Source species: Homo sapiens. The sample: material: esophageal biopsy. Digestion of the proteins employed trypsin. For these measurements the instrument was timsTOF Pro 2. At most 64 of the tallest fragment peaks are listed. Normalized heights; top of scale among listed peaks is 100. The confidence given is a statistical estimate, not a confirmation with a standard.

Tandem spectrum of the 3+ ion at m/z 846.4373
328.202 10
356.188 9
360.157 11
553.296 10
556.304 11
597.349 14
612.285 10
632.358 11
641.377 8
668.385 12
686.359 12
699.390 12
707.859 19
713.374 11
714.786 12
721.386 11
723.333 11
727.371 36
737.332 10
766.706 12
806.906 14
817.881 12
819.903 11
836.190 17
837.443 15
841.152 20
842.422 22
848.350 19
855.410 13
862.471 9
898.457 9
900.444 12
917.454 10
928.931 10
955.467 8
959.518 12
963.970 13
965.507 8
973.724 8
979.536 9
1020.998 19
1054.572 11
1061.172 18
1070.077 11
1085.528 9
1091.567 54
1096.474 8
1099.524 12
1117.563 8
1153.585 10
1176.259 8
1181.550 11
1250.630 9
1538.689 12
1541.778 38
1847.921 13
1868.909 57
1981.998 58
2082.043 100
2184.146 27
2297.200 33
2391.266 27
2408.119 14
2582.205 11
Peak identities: none
Sequences that fit: no confident match